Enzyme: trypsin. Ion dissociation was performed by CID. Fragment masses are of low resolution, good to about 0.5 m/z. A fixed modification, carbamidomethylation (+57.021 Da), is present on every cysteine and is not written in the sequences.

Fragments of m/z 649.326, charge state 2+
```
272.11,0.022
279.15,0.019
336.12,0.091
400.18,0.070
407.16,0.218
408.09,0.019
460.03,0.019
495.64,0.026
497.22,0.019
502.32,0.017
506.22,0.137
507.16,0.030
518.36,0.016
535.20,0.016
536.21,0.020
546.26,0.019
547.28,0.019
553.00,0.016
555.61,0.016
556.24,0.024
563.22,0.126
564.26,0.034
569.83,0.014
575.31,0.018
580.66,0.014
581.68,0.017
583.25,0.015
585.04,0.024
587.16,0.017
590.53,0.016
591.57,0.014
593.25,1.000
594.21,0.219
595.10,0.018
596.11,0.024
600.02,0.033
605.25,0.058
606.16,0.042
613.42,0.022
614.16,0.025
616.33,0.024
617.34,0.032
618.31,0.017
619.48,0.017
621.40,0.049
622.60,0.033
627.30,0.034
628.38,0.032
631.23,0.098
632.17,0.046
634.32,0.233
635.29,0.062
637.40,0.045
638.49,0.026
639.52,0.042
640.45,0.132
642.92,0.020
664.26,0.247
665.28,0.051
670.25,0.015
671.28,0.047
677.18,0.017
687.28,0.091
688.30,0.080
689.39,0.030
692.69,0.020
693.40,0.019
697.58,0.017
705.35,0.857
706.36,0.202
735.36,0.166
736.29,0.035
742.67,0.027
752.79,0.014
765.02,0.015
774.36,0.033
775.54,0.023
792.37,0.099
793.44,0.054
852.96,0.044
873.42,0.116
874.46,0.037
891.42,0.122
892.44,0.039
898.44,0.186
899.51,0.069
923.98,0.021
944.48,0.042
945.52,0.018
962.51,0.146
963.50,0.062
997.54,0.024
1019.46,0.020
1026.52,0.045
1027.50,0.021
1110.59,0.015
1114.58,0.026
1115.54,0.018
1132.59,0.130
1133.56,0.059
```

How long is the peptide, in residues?
It contains 13 residues.

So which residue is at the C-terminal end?
It is methionine (M).

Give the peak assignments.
{"593.25": "y6", "705.35": "b7", "664.26": "y7", "634.32": "b6", "594.21": "y6 isotope", "407.16": "y4", "706.36": "b7 isotope", "898.44": "y9", "735.36": "y8", "962.51": "b10", "506.22": "y5", "640.45": "precursor-H2O(2+)", "1132.59": "b12", "563.22": "b5", "891.42": "b9", "873.42": "b9-H2O", "792.37": "b8", "336.12": "y3", "687.28": "b7-H2O", "400.18": "b4", "899.51": "y9 isotope", "963.50": "b10 isotope", "635.29": "b6 isotope", "1133.56": "b12 isotope", "793.44": "b8 isotope", "665.28": "y7 isotope", "1026.52": "y10", "944.48": "b10-H2O", "892.44": "b9 isotope", "736.29": "y8 isotope", "564.26": "b5 isotope", "774.36": "b8-H2O", "617.34": "b6-NH3", "507.16": "y5 isotope", "1114.58": "b12-H2O", "616.33": "b6-H2O", "272.11": "b3", "1027.50": "y10 isotope", "1019.46": "b11", "408.09": "y4 isotope", "618.31": "b6-NH3 isotope"}

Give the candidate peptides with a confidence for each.
SALQYAASVAGLM(ox)
How sure: 99%

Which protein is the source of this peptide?
Chaperonin GroEL (groEL, P0A6F7), residues 502 to 514.

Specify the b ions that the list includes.
b3, b4, b5, b6, b7, b8, b9, b10, b11 and b12.

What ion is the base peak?
m/z 593.25 is due to y6, that is, the last 6 residues (SVAGLM), charge 1+.